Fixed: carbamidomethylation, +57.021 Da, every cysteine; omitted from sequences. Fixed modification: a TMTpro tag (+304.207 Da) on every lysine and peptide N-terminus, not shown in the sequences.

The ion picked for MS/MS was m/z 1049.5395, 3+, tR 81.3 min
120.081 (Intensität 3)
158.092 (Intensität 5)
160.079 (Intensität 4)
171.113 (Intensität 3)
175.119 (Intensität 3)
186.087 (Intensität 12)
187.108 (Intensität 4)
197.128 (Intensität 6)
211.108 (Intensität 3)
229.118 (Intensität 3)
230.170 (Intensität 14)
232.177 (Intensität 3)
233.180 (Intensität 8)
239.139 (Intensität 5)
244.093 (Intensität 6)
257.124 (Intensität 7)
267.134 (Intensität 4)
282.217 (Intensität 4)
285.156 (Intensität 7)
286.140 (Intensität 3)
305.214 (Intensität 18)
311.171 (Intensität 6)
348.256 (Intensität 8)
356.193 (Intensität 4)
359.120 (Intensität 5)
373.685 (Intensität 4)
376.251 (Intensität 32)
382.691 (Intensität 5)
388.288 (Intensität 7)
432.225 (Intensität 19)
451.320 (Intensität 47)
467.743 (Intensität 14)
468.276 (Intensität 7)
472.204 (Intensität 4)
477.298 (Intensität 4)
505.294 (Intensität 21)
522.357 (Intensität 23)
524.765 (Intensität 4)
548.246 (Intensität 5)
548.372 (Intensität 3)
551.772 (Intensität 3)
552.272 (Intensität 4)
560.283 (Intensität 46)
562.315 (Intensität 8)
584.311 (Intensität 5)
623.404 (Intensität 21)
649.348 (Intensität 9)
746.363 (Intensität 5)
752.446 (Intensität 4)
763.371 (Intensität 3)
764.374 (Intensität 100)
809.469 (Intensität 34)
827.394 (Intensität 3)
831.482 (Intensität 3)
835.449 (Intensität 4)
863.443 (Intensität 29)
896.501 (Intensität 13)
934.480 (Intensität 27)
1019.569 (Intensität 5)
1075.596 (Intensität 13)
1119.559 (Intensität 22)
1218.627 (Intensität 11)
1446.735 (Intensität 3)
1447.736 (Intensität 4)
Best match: AETSDVANAVLDGADCIMLSGETAK [probable]
Modified residues: only the fixed ones | Formula: C119[13C]14H222N30[15N]4O48S2 | Monoisotopic mass: 3145.5768 Da | Intensity explained: 35% | Bond coverage: 8 of 24 | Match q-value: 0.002 | Measured neutral mass: 3145.597 Da
Peaks accounted for:
  244.093 int(DGA)
  257.124 int(ANA)
  285.156 int(VAN)
  286.140 int(DVA)
  305.214 intact tag
  348.256 a1
  356.193 int(VANA)
  359.120 int(DGAD)
  376.251 b1
  451.320 y1
  477.298 a2
  505.294 b2
  522.357 y2
  623.404 y3
  752.446 y4
  809.469 y5
  896.501 y6

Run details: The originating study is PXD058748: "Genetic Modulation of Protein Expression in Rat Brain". The sample was sourced from Rattus norvegicus. Conditions of this sample: material: whole brain. The digesting enzyme was trypsin. Acquisition details: instrument Orbitrap Fusion, fragmentation HCD.